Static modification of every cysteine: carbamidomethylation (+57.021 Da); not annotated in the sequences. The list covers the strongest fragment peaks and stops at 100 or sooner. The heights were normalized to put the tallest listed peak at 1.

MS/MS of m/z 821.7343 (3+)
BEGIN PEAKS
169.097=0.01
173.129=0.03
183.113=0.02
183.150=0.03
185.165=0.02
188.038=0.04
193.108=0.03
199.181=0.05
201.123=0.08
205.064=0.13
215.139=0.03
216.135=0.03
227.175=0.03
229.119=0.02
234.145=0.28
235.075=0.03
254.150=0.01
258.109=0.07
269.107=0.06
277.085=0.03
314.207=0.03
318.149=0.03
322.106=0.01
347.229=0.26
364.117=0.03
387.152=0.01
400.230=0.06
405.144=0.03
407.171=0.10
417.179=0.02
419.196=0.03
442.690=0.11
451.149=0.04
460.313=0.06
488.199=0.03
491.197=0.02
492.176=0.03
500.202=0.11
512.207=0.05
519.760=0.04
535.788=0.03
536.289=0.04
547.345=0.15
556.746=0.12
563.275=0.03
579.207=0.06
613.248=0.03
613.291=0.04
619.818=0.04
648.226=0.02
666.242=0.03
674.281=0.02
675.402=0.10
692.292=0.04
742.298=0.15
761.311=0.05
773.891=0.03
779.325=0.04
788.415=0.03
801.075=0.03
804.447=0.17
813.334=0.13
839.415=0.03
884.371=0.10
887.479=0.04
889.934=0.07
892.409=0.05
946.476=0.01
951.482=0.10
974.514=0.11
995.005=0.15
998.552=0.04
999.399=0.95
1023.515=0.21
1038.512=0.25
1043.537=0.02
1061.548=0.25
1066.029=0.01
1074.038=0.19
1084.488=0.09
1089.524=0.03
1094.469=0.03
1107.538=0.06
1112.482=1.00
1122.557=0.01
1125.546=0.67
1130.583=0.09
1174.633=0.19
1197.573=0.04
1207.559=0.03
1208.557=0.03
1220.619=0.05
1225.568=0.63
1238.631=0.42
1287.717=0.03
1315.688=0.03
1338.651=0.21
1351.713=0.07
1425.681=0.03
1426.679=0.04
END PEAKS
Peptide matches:
#1 HMGWTEAADLIISSM(ox)EQSILSK (99%)
PTMs: oxidation on M15
Molecular formula: C106H171N27O36S2
Theoretical neutral mass: 2462.1821 Da
Backbone bonds with an ion: 17 of 21
Protein: Isocitrate dehydrogenase [NADP] (icd1, Q0K790)
Residues: 366-387
Species: Cupriavidus necator
Observed mass: 2462.181 Da
Ions assigned: int IS-CO 173.129; int IS-H2O 183.113; int LI-CO 199.181; int IS 201.123; y2-H2O 216.135; int LI 227.175; int DL 229.119; y2 234.145; int SM(ox) 235.075; int EQ 258.109; b2 269.107; int M(ox)E 277.085; int IIS 314.207; int SSM(ox) 322.106; y3 347.229; int SM(ox)E 364.117; int EAAD 387.152; int M(ox)EQ 405.144; b7++ 407.171; int WTE 417.179; b8++ 442.690; int SSM(ox)E 451.149; y4 460.313; b9-H2O++ 491.197; int SM(ox)EQ 492.176; b9++ 500.202; b4 512.207; y9++ 519.760; y5 547.345; b10++ 556.746; y10++ 563.275; b11++ 613.291; y11++ 619.818; y6 675.402; b6 742.298; y7 804.447; b7 813.334; b8 884.371; y8-CH4SO 887.479; y8 951.482; y9-CH4SO 974.514; b9 999.399; y9 1038.512; y10-CH4SO 1061.548; a10 1084.488; b10-H2O 1094.469; y10-H2O 1107.538; b10 1112.482; y10 1125.546; y11-CH4SO 1174.633; a11 1197.573; b11-H2O 1207.559; b11-H2O M+1 1208.557; y11-H2O 1220.619; b11 1225.568; y11 1238.631; y12-CH4SO 1287.717; b12 1338.651; y12 1351.713; b13 1425.681; b13 M+1 1426.679

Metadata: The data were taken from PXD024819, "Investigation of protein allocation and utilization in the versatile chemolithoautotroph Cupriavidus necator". Source organism: Cupriavidus necator H16. Recorded for this sample: strain: H16 (DSM 428); genome: GCA_000009285.2; material: whole cells; setting: chemostat steady state; medium: minimal medium, ammonium limitation (fructose carbon source); dilution rate: 0.25 per hour. The proteins underwent trypsin digestion. MS instrument: Q Exactive HF | fragmentation: HCD.